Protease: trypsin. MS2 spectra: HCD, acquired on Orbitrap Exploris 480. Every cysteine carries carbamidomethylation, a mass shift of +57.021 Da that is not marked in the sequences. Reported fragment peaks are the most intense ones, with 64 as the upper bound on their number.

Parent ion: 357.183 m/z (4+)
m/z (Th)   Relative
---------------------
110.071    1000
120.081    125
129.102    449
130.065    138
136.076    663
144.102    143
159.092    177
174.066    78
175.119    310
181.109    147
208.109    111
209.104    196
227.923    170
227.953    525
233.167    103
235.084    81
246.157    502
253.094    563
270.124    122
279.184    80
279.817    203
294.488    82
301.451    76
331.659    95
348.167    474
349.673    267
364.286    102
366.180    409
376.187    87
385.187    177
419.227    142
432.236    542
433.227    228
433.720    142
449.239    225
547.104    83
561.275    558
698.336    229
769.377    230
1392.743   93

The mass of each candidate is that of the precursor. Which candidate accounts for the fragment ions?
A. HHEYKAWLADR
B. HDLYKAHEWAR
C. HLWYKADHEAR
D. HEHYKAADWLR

The answer is B, HDLYKAHEWAR. Matches (b and y ions) = 2 for A, 11 for B, 2 for C and 2 for D.

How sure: near certain, 99%
Matched peaks:
- 110.07: immonium H
- 136.08: immonium Y
- 253.09: b2+
- 561.28: y4+
- 432.24: y3+
- 246.16: y2+
- 348.17: b3-H2O+
- 366.18: b3+
- 175.12: y1+
- 349.67: y5++
- 769.38: y6+
- 698.34: y5+
- 449.24: y7++
- 209.10: internal-AH
- 159.09: immonium W
- 385.19: y6++
- 181.11: internal-AH-CO
- 208.11: y3-NH3++
- 376.19: y6-H2O++
- 235.08: b2-H2O+